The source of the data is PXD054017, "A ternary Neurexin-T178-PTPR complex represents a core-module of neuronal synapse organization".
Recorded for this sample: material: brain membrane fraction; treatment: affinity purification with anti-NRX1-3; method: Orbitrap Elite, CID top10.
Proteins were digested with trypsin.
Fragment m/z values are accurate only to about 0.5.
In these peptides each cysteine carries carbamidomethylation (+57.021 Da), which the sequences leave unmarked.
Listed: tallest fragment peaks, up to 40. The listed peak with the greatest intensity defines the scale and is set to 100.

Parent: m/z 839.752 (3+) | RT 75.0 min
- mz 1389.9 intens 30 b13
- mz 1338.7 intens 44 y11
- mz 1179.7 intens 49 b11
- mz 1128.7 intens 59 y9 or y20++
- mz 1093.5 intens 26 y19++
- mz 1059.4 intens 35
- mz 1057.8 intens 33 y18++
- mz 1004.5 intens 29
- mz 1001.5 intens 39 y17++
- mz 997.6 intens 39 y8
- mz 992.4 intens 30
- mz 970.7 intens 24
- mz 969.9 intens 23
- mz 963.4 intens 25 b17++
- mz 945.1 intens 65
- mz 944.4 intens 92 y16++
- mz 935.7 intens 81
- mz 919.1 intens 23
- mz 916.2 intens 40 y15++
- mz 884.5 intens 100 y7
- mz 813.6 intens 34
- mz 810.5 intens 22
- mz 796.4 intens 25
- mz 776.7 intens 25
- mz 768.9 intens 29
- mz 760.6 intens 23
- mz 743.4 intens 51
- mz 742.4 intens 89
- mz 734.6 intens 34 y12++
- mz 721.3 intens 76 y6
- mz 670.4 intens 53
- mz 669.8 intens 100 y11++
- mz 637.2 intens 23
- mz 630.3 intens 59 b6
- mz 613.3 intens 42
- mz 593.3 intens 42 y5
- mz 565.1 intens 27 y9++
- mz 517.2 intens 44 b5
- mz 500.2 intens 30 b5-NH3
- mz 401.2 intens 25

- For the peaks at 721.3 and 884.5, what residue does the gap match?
  The gap amounts to 163.2; the matching residue is tyrosine (Y) at residue mass 163.1.

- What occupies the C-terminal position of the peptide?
  Arginine, written R.

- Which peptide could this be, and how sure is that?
  1. NFAALLGYSIEPIMLYQDMTAR - near certain, 99%